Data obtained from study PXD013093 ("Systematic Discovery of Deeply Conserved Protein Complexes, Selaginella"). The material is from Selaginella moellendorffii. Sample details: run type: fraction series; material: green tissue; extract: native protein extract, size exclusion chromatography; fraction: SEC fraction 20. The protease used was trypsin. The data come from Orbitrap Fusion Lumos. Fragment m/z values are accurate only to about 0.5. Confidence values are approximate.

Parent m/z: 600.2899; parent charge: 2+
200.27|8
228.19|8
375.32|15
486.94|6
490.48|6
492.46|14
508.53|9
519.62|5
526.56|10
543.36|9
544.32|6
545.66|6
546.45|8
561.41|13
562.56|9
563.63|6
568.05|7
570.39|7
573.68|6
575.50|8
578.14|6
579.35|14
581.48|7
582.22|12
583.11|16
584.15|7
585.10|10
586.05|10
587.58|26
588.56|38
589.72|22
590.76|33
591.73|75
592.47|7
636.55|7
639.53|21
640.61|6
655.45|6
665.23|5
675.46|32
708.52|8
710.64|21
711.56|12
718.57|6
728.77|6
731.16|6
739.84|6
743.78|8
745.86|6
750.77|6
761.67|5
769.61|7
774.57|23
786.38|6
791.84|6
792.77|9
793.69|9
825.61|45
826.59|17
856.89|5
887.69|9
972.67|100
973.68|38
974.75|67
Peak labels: 492.46 is y4+; 639.53 is y5+; 710.64 is y6+; 825.61 is y7+; 972.67 is y8+; 486.94 is y8++; 228.19 is b2+; 375.32 is b3+; 490.48 is b4+; 561.41 is b5+; 708.52 is b6+; 200.27 is a2+; 543.36 is b5-H2O+ or y9++; 591.73 is prec-H2O++; 640.61 is y5+ M+1; 711.56 is y6+ M+1; 826.59 is y7+ M+1; 973.68 is y8+ M+1
Matches:
- NLFDAFDTTR | 0.99
Mods: none; Elemental formula: C53H78N14O18; Calculated mass: 1198.5619 Da; Precursor error: +2.8 ppm; Cleavages seen: 5 of 9; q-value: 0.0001; Order not shown by the fragments: N1-L2, D7-R10